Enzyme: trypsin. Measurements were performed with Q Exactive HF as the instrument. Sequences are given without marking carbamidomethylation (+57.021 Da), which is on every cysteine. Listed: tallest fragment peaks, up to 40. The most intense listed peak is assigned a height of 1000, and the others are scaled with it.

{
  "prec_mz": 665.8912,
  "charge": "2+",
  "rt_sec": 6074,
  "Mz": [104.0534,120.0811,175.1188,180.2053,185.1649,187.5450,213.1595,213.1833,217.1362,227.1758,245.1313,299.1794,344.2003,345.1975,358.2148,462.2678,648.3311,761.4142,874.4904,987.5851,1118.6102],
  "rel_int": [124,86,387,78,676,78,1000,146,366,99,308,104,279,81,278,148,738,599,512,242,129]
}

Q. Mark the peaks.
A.
mz,ion
104.0534,imm M
175.1188,y1
185.1649,a2
213.1595,b2
217.1362,internal LM-CO
227.1758,internal LL
245.1313,internal LM
344.2003,b3
358.2148,internal LML
462.2678,y4
648.3311,y6
761.4142,y7
874.4904,y8
987.5851,y9

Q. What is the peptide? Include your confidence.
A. VLMLLLGESSIR
Match confidence: firm

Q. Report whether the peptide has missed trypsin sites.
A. No missed sites.